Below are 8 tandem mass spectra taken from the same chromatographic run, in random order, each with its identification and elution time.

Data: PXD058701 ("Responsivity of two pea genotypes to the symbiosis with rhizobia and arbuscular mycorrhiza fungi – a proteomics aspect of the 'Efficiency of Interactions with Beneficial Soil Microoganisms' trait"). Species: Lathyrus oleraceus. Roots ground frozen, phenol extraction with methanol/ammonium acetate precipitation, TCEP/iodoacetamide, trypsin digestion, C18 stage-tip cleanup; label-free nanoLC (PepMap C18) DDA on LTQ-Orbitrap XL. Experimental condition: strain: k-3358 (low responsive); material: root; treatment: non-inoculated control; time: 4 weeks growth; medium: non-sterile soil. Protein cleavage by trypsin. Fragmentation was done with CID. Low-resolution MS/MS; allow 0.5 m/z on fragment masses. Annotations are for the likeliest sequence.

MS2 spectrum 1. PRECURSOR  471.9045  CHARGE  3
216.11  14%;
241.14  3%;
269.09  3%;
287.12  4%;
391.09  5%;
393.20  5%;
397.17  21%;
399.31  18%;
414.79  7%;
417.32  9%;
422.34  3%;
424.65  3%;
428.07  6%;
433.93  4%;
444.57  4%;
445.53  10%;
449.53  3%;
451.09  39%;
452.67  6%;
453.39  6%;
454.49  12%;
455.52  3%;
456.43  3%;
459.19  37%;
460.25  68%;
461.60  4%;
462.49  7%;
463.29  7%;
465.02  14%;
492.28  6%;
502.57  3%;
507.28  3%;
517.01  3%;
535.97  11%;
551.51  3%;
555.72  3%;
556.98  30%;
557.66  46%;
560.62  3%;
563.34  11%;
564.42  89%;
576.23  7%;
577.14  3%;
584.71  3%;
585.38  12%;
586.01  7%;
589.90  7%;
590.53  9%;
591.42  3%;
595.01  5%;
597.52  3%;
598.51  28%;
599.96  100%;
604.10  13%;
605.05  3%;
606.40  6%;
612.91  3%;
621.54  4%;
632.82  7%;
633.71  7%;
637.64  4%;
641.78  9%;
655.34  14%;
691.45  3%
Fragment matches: 393.20 [y3 +AFR] | 492.28 [y4 +V] | 563.34 [y5 +A] | 691.45 [y6 +Q] | 535.97 [y10++] | 564.42 [y11++ +G] | 599.96 [y12++ +A] | 216.11 [b2 +NT] | 287.12 [b3 +A] | 417.32 [b9-H2O++]
Ranking:
1. NTAGGANHQAVAFR | 0.99
Elution time: 47.0 minutes

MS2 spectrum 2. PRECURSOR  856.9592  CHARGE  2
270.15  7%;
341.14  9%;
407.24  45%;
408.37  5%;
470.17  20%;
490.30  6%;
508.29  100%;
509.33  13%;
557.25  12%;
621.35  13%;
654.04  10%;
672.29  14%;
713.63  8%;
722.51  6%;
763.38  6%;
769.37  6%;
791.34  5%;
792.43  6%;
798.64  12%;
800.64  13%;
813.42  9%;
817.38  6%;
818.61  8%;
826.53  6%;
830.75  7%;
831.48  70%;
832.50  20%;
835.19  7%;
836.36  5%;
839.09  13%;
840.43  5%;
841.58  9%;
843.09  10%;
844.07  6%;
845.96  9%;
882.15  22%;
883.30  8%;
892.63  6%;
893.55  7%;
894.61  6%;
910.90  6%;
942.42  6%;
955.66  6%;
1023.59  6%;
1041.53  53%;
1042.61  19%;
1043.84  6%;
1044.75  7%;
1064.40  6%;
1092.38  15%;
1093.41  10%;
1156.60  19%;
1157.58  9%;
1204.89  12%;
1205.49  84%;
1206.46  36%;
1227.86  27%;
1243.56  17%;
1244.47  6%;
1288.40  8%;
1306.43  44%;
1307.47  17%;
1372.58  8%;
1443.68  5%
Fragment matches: 407.24 [y3 +PYK] | 508.29 [y4 +T] | 621.35 [y5 +L] | 831.48 [y7 +PL] | 1041.53 [y9 +PI] | 1156.60 [y10 +D] | 1243.56 [y11 +S] | 1372.58 [y12 +E] | 1443.68 [y13 +A] | 722.51 [y13++] | 800.64 [y15++ +GV] | 270.15 [b3 +[Acetyl]-AGV] | 341.14 [b4 +A] | 470.17 [b5 +E] | 557.25 [b6 +S] | 672.29 [b7 +D] | 769.37 [b8 +P] | 882.15 [b9 +I] | 1092.38 [b11 +PL] | 1205.49 [b12 +L] | 1306.43 [b13 +T] | 490.30 [y4-H2O] | 813.42 [y7-H2O] | 1023.59 [y9-H2O] | 654.04 [b7-H2O] | 408.37 [y3 isotope] | 509.33 [y4 isotope] | 832.50 [y7 isotope] | 883.30 [b9 isotope] | 1042.61 [y9 isotope] | 1093.41 [b11 isotope] | 1157.58 [y10 isotope] | 1206.46 [b12 isotope] | 1244.47 [y11 isotope] | 1307.47 [b13 isotope]
Ranking:
1. [Acetyl]-AGVAESDPIPLLTPYK | 0.99
Elution time: 109.4 minutes

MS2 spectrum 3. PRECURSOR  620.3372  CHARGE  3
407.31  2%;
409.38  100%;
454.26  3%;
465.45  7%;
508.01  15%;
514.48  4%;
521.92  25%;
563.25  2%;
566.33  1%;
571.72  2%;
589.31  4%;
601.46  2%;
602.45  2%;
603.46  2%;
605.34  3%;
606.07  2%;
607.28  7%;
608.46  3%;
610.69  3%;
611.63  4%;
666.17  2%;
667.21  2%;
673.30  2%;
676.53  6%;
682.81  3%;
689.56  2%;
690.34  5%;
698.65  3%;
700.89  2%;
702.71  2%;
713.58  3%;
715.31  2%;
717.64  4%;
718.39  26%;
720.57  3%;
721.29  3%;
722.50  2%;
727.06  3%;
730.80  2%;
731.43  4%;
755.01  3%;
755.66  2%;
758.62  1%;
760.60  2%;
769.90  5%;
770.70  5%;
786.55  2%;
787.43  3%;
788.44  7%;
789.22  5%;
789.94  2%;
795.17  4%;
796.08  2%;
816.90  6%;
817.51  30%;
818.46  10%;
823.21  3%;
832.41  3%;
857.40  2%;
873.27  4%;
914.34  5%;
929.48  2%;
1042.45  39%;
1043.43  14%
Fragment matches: 508.01 [y4] | 817.51 [y7 +PLV] | 409.38 [y7++] | 832.41 [b8] | 929.48 [b9 +P] | 1042.45 [b10 +I] | 521.92 [b10++] | 589.31 [y5-H2O] | 718.39 [b14-NH3++ or b14-H2O++] | 818.46 [y7 isotope] | 1043.43 [b10 isotope]
Ranking:
1. KVEMSAADPIPLVTPYK | 0.99
Elution time: 85.3 minutes

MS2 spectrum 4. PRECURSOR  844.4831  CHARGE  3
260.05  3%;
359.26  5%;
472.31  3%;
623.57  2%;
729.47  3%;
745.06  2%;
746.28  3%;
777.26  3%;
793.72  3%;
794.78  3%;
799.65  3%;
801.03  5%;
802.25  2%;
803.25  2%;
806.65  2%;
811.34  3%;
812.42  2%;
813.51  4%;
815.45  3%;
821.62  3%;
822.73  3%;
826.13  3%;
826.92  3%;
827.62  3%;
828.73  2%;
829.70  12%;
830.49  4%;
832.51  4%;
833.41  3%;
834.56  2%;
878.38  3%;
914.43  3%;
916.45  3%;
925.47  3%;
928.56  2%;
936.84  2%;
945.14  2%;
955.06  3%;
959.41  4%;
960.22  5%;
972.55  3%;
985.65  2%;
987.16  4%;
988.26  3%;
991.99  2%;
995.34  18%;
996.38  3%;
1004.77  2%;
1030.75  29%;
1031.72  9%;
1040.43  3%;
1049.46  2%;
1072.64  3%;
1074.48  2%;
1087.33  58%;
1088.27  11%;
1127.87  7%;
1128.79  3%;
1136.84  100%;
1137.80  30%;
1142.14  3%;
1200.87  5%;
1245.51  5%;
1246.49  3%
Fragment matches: 829.70 [y8] | 916.45 [y9 +S] | 623.57 [y13++] | 729.47 [y15++ +VL] | 821.62 [y17++ +LA] | 995.34 [y20++ +AYL] | 1030.75 [y21++ +A] | 1087.33 [y22++ +I] | 1136.84 [y23++ +V] | 1200.87 [y24++ +K] | 260.05 [b2 +MK] | 359.26 [b3 +V] | 472.31 [b4 +I] | 1072.64 [b22++] | 985.65 [b9-H2O]
Ranking:
1. MKVIAAYLLAVLGGNTSPSAADIKK | 0.99
Elution time: 110.6 minutes

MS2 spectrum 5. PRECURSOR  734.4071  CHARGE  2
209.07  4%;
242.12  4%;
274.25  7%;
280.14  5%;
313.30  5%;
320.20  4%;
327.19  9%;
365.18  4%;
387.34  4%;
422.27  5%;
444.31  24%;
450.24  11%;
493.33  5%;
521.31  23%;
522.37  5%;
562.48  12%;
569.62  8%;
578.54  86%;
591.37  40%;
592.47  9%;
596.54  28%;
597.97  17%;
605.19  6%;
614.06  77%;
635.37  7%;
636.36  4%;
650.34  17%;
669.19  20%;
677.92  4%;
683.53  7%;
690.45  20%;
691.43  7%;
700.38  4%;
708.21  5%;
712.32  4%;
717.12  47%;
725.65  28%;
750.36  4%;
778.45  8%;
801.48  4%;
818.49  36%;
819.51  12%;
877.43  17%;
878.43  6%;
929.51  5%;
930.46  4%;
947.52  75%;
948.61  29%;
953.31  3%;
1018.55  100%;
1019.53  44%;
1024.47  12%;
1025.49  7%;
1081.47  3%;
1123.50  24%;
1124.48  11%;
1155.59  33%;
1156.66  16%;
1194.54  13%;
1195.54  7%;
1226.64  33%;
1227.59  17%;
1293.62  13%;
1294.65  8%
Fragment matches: 274.25 [y2 +VR] | 387.34 [y3 +L] | 444.31 [y4 +G] | 591.37 [y5 +F] | 690.45 [y6 +V] | 818.49 [y7 +Q] | 947.52 [y8 +E] | 1018.55 [y9 +A] | 1155.59 [y10 +H] | 578.54 [y10++] | 1226.64 [y11 +A] | 614.06 [y11++] | 677.92 [y12++ +Q] | 242.12 [b2 +LQ] | 313.30 [b3 +A] | 450.24 [b4 +H] | 521.31 [b5 +A] | 650.34 [b6 +E] | 778.45 [b7 +Q] | 877.43 [b8 +V] | 1024.47 [b9 +F] | 1081.47 [b10 +G] | 1194.54 [b11 +L] | 597.97 [b11++] | 1293.62 [b12 +V] | 801.48 [y7-NH3] | 929.51 [y8-H2O] | 422.27 [a4] | 493.33 [a5] | 750.36 [a7] | 725.65 [precursor-H2O++] | 522.37 [b5 isotope] | 592.47 [y5 isotope] | 691.43 [y6 isotope] | 819.51 [y7 isotope] | 878.43 [b8 isotope] | 948.61 [y8 isotope] | 1019.53 [y9 isotope] | 1025.49 [b9 isotope] | 1156.66 [y10 isotope] | 1195.54 [b11 isotope] | 1227.59 [y11 isotope] | 1294.65 [b12 isotope]
Ranking:
1. LQAHAEQVFGLVR | 0.99
Elution time: 76.3 minutes

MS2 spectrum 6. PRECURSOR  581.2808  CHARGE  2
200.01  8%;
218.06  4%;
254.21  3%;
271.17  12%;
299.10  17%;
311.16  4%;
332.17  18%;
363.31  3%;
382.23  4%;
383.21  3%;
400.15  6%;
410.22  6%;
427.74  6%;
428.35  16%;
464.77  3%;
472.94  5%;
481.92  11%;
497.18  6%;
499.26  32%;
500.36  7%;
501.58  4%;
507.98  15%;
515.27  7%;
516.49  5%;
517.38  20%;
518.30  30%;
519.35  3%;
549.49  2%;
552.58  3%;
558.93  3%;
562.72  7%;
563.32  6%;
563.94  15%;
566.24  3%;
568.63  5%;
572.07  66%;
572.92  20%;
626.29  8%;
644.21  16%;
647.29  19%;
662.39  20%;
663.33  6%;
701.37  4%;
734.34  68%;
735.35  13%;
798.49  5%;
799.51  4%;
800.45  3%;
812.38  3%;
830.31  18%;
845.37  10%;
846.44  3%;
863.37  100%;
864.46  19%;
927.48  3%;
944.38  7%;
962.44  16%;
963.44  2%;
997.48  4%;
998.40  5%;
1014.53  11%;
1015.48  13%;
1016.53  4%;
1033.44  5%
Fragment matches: 218.06 [y2 +AK] | 332.17 [y3 +N] | 518.30 [y4 +W] | 647.29 [y5 +E] | 734.34 [y6 +S] | 863.37 [y7 +E] | 962.44 [y8 +V] | 481.92 [y8++] | 1033.44 [y9 +A] | 517.38 [y9++] | 200.01 [b3 +GAA] | 299.10 [b4 +V] | 515.27 [b6 +ES] | 644.21 [b7 +E] | 830.31 [b8 +W] | 1015.48 [b10 +NA] | 845.37 [y7-H2O] | 410.22 [b5-H2O] | 497.18 [b6-H2O] | 626.29 [b7-H2O] | 812.38 [b8-H2O] | 997.48 [b10-H2O] | 998.40 [b10-NH3] | 271.17 [a4] | 572.07 [precursor-H2O++] | 519.35 [y4 isotope] | 735.35 [y6 isotope] | 864.46 [y7 isotope] | 963.44 [y8 isotope]
Ranking:
1. GAAVESEWNAK | 0.99
Elution time: 55.3 minutes

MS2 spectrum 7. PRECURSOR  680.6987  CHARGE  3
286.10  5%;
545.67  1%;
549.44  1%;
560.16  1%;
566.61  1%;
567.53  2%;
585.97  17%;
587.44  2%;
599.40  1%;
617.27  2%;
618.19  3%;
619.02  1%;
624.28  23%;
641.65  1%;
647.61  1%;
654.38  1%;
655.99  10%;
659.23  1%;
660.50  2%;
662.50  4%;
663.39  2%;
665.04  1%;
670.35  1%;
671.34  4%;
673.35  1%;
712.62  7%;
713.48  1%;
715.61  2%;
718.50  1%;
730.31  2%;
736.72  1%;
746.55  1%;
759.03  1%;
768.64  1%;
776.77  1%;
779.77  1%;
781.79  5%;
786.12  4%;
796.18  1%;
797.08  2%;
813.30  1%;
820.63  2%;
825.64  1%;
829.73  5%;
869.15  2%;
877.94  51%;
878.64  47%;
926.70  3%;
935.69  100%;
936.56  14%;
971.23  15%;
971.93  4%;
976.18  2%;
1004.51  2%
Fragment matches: 655.99 [y13++] | 712.62 [y14++ +L] | 786.12 [y15++ +F] | 829.73 [y16++ +S] | 877.94 [y17++ +P] | 585.97 [y17+++] | 935.69 [y18++ +D] | 624.28 [y18+++] | 971.23 [y19++ +A] | 286.10 [b3 +VAD] | 869.15 [y17-H2O++]
Ranking:
1. VADPSFLGYFIDKGVAAAAK | 0.99
Elution time: 108.4 minutes

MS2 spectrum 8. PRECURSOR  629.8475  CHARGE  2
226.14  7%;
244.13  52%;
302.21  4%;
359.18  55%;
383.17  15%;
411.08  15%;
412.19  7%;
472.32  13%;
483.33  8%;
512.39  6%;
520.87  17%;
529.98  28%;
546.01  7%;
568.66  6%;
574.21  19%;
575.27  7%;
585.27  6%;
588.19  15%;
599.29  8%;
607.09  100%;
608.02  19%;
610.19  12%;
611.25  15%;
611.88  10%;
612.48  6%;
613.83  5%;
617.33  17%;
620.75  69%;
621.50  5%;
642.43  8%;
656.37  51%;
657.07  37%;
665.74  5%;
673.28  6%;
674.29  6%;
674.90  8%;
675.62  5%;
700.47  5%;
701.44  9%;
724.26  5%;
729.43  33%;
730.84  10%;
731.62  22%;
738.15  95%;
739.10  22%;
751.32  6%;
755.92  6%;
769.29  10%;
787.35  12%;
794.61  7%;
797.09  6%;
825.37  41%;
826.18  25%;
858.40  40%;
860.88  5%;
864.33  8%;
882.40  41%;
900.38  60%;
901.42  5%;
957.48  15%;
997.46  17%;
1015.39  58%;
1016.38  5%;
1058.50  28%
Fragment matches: 244.13 [y2 +PK] | 359.18 [y3 +D] | 472.32 [y4 +I] | 585.27 [y5 +L] | 642.43 [y6 +G] | 729.43 [y7 +S] | 858.40 [y8 +E] | 957.48 [y9 +V] | 1058.50 [y10 +T] | 529.98 [y10++] | 302.21 [b3 +SLT] | 617.33 [b6 +VES] | 674.29 [b7 +G] | 787.35 [b8 +L] | 900.38 [b9 +I] | 1015.39 [b10 +D] | 226.14 [y2-H2O] | 520.87 [y10-H2O++] | 383.17 [b4-H2O] | 599.29 [b6-H2O] | 656.37 [b7-H2O] | 769.29 [b8-H2O] | 882.40 [b9-H2O] | 997.46 [b10-H2O] | 620.75 [precursor-H2O++] | 901.42 [b9 isotope] | 1016.38 [b10 isotope]
Ranking:
1. SLTVESGLIDPK | 0.99
Elution time: 76.3 minutes